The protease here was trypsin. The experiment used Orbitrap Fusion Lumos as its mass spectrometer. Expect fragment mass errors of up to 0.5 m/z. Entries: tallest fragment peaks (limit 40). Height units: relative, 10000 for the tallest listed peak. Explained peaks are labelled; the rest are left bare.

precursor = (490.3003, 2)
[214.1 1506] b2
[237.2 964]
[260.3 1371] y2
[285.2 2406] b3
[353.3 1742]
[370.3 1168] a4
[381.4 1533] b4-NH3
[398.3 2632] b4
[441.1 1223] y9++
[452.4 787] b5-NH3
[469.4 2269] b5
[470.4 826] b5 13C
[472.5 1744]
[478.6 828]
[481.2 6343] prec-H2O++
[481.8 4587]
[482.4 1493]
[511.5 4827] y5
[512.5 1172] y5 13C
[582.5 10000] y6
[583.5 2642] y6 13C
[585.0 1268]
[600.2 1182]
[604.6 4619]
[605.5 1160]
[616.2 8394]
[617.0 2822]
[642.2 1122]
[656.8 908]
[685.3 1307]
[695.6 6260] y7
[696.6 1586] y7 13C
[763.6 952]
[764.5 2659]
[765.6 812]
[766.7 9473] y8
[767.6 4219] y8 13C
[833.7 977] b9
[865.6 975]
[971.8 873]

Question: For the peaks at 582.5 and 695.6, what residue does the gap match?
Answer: gap=113.1; residue=leucine or isoleucine (L/I); residue mass=113.1

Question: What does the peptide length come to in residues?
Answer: It has 10 residues.

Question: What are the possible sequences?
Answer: VNAIAPGPIK
Posterior probability: 0.99

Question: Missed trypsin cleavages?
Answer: Zero missed sites.

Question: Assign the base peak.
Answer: The m/z 582.5 peak is y6, meaning the last 6 residues (APGPIK), charge 1+.